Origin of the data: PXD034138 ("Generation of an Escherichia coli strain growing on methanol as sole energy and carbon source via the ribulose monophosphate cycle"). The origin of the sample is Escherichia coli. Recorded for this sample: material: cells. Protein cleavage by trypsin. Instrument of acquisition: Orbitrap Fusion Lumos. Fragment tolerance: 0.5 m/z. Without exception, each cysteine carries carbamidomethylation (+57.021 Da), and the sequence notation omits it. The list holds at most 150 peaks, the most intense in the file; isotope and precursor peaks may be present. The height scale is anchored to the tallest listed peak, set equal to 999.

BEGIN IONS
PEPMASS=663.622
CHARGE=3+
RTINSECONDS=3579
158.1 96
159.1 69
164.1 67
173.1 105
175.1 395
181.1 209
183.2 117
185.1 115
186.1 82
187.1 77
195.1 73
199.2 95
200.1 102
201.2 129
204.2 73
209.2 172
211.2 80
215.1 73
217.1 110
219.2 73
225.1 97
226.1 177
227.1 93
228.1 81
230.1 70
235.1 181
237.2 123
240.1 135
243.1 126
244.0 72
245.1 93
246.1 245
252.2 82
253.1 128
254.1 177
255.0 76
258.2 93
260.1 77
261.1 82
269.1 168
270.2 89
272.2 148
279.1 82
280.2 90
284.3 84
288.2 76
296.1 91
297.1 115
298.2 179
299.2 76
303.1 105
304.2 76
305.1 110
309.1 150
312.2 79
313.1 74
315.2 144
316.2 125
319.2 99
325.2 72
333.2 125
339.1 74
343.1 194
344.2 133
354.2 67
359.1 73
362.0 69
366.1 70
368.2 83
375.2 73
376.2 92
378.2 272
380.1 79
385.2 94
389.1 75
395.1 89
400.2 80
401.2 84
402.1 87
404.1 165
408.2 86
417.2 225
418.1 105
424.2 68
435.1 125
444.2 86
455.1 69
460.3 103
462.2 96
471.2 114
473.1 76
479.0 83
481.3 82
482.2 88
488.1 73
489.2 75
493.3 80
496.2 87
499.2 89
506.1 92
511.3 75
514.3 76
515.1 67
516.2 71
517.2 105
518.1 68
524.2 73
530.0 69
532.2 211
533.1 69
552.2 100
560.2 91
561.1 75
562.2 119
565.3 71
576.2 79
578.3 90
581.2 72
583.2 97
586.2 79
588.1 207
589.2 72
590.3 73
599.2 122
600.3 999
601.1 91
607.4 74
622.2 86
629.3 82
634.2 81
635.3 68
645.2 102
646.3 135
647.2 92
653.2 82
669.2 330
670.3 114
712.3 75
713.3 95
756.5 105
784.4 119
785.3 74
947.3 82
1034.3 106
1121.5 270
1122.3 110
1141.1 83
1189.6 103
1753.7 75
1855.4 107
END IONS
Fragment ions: y1 +R = 175.1 | y2 +Q = 303.1 | y3 +N = 417.2 | y3^2 = 209.2 | y4 +D = 532.2 | y5 +H = 669.2 | y6 +D = 784.4 | y7 +Y = 947.3 | y9 +SS = 1121.5 | b1 +(carb)-H = 181.1 | b2 +V = 280.2 | b3 +D = 395.1 | b4 +T = 496.2 | b5^2 +V = 298.2 | y1-17 = 158.1 | y4-18 = 514.3 | a2 = 252.2 | b6^2 or b3-17 = 378.2 | y4+i = 533.1 | y5+i = 670.3 | y6+i = 785.3 | y9+i = 1122.3
Call: (carb)-HVDTVCISSYDHDNQR, 90%
Modifications: carbamylation on the N-terminus; Chemical formula: C80H121N27O31S; Matched intensity: 21%; Bonds covered: 13 of 15; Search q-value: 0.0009; Order not shown by the fragments: C6-I7